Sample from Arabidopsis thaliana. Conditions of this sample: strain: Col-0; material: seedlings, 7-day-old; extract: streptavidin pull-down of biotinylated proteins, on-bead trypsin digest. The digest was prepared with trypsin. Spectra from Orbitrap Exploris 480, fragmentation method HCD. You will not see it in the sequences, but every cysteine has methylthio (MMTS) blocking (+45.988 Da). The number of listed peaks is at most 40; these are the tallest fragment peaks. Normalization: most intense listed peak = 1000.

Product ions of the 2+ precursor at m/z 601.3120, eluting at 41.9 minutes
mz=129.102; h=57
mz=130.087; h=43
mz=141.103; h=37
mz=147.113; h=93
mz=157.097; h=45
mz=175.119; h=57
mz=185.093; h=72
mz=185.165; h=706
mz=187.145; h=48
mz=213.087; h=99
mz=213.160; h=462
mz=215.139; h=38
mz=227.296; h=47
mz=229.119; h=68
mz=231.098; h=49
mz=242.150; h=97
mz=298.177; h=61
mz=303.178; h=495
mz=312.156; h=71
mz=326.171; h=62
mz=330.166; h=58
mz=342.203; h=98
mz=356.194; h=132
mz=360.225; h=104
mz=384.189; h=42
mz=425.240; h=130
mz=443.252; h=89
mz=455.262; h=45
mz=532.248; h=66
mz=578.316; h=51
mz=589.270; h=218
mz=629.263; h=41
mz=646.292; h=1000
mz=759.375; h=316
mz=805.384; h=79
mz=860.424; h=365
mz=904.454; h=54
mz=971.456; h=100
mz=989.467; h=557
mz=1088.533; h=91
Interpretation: IVETLGGGGDQR
How sure: 99%
Modifications: none
Elemental formula: C49H84N16O19
Theoretical neutral mass: 1200.6099 Da
Explained intensity: 82%
Cleavages seen: 9 of 11
Protein match: Probable disease resistance protein At5g45510 (At5g45510, Q8VZC7)
Location: 33-44
Species: Arabidopsis thaliana
Measured neutral mass: 1200.609 Da
Interpreted peaks: 175.119 [y1]; 185.165 [a2]; 187.145 [TL-CO internal]; 213.087 [ET-H2O internal]; 213.160 [b2]; 215.139 [TL internal]; 229.119 [VE internal]; 231.098 [ET internal]; 303.178 [y2]; 312.156 [VET-H2O internal]; 330.166 [VET internal]; 342.203 [b3]; 425.240 [b4-H2O]; 443.252 [b4]; 532.248 [y5]; 589.270 [y6]; 629.263 [y7-NH3]; 646.292 [y7]; 759.375 [y8]; 860.424 [y9]; 971.456 [y10-H2O]; 989.467 [y10]; 1088.533 [y11]